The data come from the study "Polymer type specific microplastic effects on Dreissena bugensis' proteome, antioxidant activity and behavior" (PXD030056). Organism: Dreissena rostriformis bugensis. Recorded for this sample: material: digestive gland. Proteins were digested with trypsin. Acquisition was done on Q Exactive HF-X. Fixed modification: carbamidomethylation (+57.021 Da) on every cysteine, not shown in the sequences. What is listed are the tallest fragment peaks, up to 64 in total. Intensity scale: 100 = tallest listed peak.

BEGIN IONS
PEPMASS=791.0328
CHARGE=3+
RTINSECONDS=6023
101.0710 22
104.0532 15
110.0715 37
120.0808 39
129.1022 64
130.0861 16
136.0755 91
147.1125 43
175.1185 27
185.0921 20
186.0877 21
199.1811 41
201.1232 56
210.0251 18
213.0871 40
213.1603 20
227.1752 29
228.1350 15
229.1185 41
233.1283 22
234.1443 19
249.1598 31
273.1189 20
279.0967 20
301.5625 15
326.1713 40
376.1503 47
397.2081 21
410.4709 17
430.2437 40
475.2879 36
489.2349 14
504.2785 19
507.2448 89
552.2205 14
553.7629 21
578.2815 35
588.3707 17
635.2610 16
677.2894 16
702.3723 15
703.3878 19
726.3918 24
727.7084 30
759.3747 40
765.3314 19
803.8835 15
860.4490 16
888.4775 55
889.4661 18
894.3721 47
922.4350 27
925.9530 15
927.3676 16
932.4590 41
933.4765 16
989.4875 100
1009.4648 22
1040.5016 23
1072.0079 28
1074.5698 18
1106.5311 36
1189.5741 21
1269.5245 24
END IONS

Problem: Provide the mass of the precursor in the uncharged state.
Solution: The calculation (m/z − 1.00728) × 3 returns 2370.077 Da.

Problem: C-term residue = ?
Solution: It is lysine (K).

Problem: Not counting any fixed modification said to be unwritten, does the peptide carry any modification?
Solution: No.

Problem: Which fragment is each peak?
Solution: y11 (989.49) | imm. Y (136.08) | y1-18 (129.10) | a2 (201.12) | b8 (894.37) | int PYD (376.15) | y1 (147.11) | b2 (229.12) | y10 (932.46) | imm. H (110.07) | y5 (475.29) | y21^2+ (1072.01) | b11 (1269.52) | y7 (703.39) | b7 (765.33) | y2 (234.14) | y6 (588.37) | y1-17 (130.09) | b11^2+ (635.26) | imm. M (104.05) | int LGG (228.14) | y16^2+ (803.88) | int PYDL (489.23) | int PHGME (552.22)

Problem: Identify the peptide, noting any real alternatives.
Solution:
#1 LDNPHGMEPYDLGGGDDLGALSK - 99%